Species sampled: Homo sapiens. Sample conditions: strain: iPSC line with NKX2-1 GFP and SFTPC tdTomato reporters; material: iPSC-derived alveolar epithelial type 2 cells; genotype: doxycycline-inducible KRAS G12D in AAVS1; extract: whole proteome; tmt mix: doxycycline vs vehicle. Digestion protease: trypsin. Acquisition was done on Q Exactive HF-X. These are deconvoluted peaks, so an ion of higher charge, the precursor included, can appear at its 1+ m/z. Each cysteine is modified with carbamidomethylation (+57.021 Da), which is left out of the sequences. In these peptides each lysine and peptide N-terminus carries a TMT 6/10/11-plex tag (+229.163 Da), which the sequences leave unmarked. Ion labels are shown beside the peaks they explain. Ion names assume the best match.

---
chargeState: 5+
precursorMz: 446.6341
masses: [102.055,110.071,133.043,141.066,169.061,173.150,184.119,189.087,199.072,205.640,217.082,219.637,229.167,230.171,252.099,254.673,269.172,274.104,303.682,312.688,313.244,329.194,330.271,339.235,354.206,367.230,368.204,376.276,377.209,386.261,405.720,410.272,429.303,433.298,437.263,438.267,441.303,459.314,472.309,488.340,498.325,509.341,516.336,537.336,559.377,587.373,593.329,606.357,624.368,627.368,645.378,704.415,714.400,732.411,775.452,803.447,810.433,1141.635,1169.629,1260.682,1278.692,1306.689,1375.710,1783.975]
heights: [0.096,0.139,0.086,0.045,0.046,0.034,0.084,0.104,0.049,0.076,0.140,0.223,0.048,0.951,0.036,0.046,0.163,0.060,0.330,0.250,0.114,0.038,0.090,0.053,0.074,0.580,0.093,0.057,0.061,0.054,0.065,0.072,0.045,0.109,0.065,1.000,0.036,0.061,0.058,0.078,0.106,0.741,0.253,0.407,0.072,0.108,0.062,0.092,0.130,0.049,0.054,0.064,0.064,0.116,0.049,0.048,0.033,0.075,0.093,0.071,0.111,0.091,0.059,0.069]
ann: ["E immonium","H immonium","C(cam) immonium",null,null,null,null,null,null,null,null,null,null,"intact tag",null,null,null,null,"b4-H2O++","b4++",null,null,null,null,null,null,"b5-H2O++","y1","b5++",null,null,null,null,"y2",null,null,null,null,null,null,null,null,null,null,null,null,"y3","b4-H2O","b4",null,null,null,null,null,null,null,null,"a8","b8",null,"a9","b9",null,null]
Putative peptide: VHTGERPYHCGICGK
Probability correct: 0.85
Competing matches: HVTGERPYHCGICGK (confidence 0.10)
Two adjacent residues could be the other way round.
Formula: C90[13C]8H155N27[15N]2O26S2
Monoisotopic mass: 2228.1349 Da
Precursor mass error: -0.3 ppm
Share of listed intensity explained: 32%
Protein match: Zinc finger protein 784 (ZNF784, Q8NCA9)
Location: 217-231
Protein's organism: Homo sapiens
Observed mass: 2228.134 Da
Order not fixed by the main ion series: V1-G4, R6-Y8, C10-I12